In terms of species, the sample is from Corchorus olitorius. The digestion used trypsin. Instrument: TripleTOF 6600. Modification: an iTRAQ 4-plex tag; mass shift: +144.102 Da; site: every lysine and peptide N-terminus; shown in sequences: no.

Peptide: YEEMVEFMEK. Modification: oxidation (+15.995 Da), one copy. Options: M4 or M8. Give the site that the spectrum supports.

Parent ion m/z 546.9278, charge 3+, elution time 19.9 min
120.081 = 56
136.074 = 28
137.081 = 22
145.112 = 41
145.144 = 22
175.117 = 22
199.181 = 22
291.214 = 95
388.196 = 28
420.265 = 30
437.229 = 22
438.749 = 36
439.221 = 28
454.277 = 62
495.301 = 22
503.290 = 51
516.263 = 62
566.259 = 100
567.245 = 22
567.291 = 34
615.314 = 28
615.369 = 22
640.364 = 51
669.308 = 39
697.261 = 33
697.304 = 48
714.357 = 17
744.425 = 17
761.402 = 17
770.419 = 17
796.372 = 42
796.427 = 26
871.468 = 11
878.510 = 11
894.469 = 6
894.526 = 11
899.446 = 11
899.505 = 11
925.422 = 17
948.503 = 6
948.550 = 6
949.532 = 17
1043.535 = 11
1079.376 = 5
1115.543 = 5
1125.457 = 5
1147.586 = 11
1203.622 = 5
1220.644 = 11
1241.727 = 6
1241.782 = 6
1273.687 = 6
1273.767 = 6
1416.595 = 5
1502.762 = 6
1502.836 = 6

The site is M8, that is, YEEMVEFM(+15.99)EK. M8 fits y3 at 567.291, b4 at 697.304 and b5 at 796.372; the alternative, M4, fails to.

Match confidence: very strong
Marked peaks: 120.081 Imm-F | 136.074 Imm-Y | 145.112 intact tag | 291.214 y1 | 420.265 y2 | 437.229 b2 | 503.290 y3-CH4SO | 566.259 b3 | 567.291 y3 | 669.308 a4 | 697.304 b4 | 714.357 y4 | 796.372 b5 | 925.422 b6